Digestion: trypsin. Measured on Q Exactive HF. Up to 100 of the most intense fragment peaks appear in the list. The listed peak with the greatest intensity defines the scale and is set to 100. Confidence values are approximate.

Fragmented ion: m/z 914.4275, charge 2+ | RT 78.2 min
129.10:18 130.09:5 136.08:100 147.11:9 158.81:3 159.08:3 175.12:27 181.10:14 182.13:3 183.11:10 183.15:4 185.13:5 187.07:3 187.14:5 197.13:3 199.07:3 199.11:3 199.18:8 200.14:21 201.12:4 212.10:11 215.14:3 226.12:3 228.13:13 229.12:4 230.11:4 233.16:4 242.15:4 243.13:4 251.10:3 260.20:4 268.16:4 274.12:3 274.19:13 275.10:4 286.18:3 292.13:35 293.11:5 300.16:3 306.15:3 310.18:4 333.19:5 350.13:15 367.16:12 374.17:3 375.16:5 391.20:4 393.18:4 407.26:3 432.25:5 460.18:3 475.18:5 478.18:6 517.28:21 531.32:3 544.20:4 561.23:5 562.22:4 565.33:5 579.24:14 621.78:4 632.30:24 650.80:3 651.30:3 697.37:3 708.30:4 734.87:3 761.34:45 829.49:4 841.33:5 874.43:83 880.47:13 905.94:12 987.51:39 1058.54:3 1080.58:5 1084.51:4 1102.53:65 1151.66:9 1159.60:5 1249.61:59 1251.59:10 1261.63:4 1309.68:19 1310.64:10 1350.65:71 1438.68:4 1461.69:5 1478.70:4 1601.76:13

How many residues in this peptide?
Peptide length = 15 residues.

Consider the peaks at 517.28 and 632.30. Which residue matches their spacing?
A gap of 115.02 fits aspartate (D), residue mass 115.03.

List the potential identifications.
ADYQTFDILEDNEVR, 99%

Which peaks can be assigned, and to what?
* 175.12 = y1
* 274.19 = y2
* 517.28 = y4
* 632.30 = y5
* 761.34 = y6
* 874.43 = y7
* 987.51 = y8
* 1102.53 = y9
* 1249.61 = y10
* 1350.65 = y11
* 1478.70 = y12
* 187.07 = b2
* 350.13 = b3
* 478.18 = b4
* 579.24 = b5
* 841.33 = b7
* 1084.51 = y9-H2O
* 1461.69 = y12-NH3
* 460.18 = b4-H2O
* 561.23 = b5-H2O
* 562.22 = b5-NH3
* 708.30 = b6-H2O
* 159.08 = a2
* 201.12 = internal DI-CO
* 212.10 = internal QT-H2O
* 215.14 = internal LE-CO
* 229.12 = internal DI
* 230.11 = internal QT
* 243.13 = internal LE
* 292.13 = internal YQ
* 375.16 = internal YQT-H2O
* 393.18 = internal YQT
* 136.08 = imm. Y
Apparently also in the isolation window: QVYEGGDSISEVSAFIK, 2+, precursor 914.95. Ions: y1 147.11, b2 228.13, y2 260.20, b3 391.20, y3 407.26, y5 565.33, y15 1601.76